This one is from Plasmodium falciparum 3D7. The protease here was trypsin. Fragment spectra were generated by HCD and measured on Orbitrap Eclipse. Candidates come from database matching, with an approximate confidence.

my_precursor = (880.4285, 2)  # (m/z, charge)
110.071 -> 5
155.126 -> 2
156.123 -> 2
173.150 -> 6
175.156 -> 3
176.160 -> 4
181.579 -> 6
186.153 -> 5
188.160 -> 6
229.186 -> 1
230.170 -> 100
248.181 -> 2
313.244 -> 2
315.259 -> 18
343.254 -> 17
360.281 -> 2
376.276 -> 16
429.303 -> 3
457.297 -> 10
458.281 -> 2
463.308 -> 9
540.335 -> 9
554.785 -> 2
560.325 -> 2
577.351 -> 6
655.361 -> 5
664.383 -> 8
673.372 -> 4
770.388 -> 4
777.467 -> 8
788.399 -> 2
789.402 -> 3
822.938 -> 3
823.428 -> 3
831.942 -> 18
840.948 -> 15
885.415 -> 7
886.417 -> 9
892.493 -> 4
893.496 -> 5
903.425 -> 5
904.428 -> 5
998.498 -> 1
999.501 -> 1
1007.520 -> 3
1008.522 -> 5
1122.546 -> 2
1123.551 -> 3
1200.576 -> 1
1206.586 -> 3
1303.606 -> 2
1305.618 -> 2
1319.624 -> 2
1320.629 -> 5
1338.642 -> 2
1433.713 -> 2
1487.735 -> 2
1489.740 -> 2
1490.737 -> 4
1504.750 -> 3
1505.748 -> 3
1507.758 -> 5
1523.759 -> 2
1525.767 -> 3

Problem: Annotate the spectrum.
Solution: 376.276 (y1 +K(tmt)), 463.308 (y2 +S), 577.351 (y3 +N), 664.383 (y4 +S), 777.467 (y5 +L), 892.493 (y6 +D), 1007.520 (y7 +D), 1122.546 (y8 +D), 343.254 (b1 +(tmt)-I), 457.297 (b2 +N), 560.325 (y3-NH3), 1319.624 (y10-H3PO4), 540.335 (b3-H3PO4), 655.361 (b4-H3PO4), 770.388 (b5-H3PO4), 885.415 (b6-H3PO4), 998.498 (b7-H3PO4), 315.259 (a1), 429.303 (a2), 230.170 (tag ion), 999.501 (b7-H3PO4 M+1)

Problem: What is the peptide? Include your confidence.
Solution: (tmt)-INT(ph)DDDLSNSK(tmt) - 99%

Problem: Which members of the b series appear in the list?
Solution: b1 and b2.

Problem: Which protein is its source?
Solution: Uncharacterized protein (PF3D7_0529800, Q8I3H0), residues 1359 to 1369.

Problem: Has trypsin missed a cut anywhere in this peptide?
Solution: Missed sites: 0.